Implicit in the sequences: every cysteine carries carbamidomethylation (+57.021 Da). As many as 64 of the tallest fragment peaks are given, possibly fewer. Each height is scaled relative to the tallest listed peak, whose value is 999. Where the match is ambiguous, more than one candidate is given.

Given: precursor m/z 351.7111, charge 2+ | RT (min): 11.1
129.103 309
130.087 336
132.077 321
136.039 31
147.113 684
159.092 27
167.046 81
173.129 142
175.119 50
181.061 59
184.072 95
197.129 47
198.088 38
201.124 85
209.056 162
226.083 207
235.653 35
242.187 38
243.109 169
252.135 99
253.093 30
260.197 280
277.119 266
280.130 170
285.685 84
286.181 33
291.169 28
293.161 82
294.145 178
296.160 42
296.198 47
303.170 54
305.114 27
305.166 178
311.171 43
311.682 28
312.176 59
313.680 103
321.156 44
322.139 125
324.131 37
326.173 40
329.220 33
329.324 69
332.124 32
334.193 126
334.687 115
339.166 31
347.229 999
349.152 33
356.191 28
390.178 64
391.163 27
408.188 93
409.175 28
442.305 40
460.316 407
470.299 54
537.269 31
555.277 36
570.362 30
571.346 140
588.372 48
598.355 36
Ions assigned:
147.113: y1 +K
260.197: y2 +L
347.229: y3 +S
356.191: b4
129.103: y1-H2O
130.087: y1-NH3
242.187: y2-H2O
329.220: y3-H2O
339.166: b4-NH3
Potential peptides:
* QLGGSLK [moderate, 75%]
* something unlisted [very weak, 25%]

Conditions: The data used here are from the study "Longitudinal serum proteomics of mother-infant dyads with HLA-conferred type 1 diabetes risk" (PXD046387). Species of origin: Homo sapiens. Digest: trypsin. The instrument was Q Exactive HF, and the fragmentation method was HCD.